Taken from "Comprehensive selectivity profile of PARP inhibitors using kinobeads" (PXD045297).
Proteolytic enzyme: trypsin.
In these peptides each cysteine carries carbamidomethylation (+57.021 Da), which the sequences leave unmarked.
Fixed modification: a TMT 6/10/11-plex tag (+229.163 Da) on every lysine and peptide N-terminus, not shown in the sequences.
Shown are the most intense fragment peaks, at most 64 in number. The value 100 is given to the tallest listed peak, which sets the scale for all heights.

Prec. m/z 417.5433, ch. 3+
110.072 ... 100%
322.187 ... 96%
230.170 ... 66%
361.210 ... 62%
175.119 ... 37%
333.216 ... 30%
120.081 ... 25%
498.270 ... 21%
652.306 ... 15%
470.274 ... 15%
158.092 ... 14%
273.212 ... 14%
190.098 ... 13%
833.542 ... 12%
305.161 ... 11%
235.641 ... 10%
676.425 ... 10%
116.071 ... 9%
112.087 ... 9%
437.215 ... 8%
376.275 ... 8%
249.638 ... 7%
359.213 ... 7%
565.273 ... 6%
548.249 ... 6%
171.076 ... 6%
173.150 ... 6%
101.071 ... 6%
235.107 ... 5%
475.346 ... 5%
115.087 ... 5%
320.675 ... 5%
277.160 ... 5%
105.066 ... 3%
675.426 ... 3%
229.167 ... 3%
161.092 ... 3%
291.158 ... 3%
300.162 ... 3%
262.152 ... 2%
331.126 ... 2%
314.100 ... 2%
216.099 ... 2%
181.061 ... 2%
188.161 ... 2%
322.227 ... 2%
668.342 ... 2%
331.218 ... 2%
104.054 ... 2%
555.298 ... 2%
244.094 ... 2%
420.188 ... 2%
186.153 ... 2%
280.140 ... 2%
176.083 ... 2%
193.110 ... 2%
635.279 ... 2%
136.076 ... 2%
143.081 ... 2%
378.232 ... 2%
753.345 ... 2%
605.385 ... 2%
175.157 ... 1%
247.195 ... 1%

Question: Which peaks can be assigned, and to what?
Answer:
ion	m/z
y1	175.119
y2	322.187
y3	437.215
y4	565.273
y5	652.306
b1	361.210
b2	498.270
b2^2	249.638
b3^2	300.162
y1-17	158.092
y2-17	305.161
y3-17	420.188
y4-17	548.249
y5-17	635.279
b3-18^2	291.158
b4-18	668.342
a1	333.216
a2	470.274
SQ internal	216.099
QD internal	244.094
SQD internal	331.126
Imm-Q	101.071
Imm-M	104.054
Imm-H	110.072
Imm-R-17	112.087
Imm-F	120.081
tag ion	230.170

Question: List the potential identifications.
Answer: MHTSQDFR
Confidence: near certain
Competing matches: n/a